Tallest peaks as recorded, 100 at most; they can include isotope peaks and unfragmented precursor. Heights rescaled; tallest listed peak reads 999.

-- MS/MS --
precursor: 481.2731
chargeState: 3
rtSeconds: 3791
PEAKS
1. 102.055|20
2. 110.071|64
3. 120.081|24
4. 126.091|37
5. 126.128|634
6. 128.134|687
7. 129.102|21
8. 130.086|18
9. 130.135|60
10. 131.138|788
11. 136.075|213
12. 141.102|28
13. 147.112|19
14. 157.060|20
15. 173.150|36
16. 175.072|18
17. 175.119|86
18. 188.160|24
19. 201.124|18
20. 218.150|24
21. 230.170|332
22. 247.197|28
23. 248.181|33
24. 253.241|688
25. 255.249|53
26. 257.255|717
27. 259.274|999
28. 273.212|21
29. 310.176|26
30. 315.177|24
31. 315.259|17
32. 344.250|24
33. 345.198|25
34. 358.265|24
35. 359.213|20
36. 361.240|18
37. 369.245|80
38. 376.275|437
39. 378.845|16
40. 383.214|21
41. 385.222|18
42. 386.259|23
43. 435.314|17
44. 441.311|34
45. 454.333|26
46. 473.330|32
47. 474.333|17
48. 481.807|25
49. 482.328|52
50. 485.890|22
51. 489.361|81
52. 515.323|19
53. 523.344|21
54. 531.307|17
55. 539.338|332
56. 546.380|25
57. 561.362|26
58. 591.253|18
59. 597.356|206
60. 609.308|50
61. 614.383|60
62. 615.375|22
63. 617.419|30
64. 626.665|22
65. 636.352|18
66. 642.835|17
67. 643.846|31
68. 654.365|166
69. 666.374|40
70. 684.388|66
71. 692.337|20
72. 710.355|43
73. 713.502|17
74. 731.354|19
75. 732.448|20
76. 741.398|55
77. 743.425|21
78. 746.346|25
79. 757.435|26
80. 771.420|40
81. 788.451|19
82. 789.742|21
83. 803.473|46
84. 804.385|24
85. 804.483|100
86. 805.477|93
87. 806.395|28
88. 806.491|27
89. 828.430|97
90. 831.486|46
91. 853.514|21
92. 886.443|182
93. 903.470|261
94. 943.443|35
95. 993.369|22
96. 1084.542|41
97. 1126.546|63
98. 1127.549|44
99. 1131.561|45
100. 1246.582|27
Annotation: y1 376.28; y2 539.34; y3 654.37; y4 741.40; y5 828.43; b3 614.38; b5 788.45; b6 903.47; y1-H2O 358.27; y3-H2O 636.35; b3-NH3 597.36; b4-NH3 684.39; b5-NH3 771.42; b6-NH3 886.44; imm(Y) 136.08; whole tag 230.17; reporter ion 126.13; reporter ion 128.13; reporter ion 130.14; reporter ion 131.14
Rank 1: (+229.16)-RLDSSDYK(+229.16)
Confidence: 99%
Next best: nothing close
Modifications: a TMT 6/10/11-plex tag on the N-terminus and a TMT 6/10/11-plex tag on K8; Chemical formula: C57[13C]8H106N14[15N]2O20; Calculated mass: 1440.7978 Da; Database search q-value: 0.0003; Order not shown by the fragments: R1-D3

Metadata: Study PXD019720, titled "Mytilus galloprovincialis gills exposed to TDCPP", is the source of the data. Organism(s): Mytilus galloprovincialis. The sample: run type: fraction series; material: gills; mixed conditions: control, solvent control (acetone) and TDCPP 10 µg/L at 7 and 28 days; extract: high pH reversed-phase peptide fraction; fraction: fraction 4. The protein sample was treated with trypsin for digestion. Source instrument: LTQ Orbitrap Elite.